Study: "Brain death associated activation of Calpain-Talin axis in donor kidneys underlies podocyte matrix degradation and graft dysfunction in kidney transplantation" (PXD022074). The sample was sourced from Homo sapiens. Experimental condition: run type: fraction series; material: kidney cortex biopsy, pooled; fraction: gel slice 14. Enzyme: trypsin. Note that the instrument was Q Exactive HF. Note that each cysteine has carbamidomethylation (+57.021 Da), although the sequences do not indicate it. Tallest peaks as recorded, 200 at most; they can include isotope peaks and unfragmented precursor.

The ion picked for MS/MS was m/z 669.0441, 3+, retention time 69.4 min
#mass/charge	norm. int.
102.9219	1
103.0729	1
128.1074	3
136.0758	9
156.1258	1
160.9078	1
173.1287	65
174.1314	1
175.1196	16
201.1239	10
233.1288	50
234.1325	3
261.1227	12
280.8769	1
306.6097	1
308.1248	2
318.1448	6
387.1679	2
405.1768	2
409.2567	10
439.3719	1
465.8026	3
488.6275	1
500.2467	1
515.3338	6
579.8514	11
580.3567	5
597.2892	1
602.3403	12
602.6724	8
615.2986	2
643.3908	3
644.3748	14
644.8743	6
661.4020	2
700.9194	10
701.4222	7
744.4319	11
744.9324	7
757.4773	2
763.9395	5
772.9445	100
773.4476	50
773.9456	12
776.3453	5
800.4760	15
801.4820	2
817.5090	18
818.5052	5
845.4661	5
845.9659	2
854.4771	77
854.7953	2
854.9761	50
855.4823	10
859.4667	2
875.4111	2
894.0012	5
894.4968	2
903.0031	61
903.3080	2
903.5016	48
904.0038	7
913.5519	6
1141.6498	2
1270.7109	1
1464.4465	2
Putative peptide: SIPYGSLEEVIPYLIRR, 99%
Mods: none; Molecular formula: C93H149N23O26; Error: +3.0 ppm; Bonds covered: 11 of 16; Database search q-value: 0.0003; From protein: Hydroxyproline dehydrogenase (PRODH2, Q9UF12); Protein positions: 409-425
Fragment annotation:
772.9445 y13^2+
854.4771 y14^2+
173.1287 a2
903.0031 y15^2+
773.4476 y13^2+ M+1
854.9761 y14^2+ M+1
233.1288 PY-CO internal
903.5016 y15^2+ M+1
817.5090 y6
175.1196 y1
800.4760 y6-NH3
644.3748 y10^2+
602.3403 y15^3+
773.9456 y13^2+ M+2
261.1227 PY internal
744.4319 y12^2+
579.8514 y9^2+
700.9194 y11^2+
201.1239 b2
855.4823 y14^2+ M+2
409.2567 y6^2+
136.0758 imm Y
602.6724 y15^3+ M+1
904.0038 y15^2+ M+2
744.9324 y12^2+ M+1
701.4222 y11^2+ M+1
515.3338 y8^2+
644.8743 y10^2+ M+1
318.1448 PYG internal
818.5052 y6 M+1
763.9395 y13-H2O^2+
580.3567 y9^2+ M+1
845.4661 y14-H2O^2+
894.0012 y15-H2O^2+
234.1325 PY-CO internal M+1
465.8026 y7^2+
643.3908 PYLIR internal
405.1768 PYGS internal
801.4820 y6-NH3 M+1
894.4968 y15-H2O^2+ M+1
845.9659 y14-H2O^2+ M+1
308.1248 YGS internal
1270.7109 y10-NH3
174.1314 a2 M+1
500.2467 b5-H2O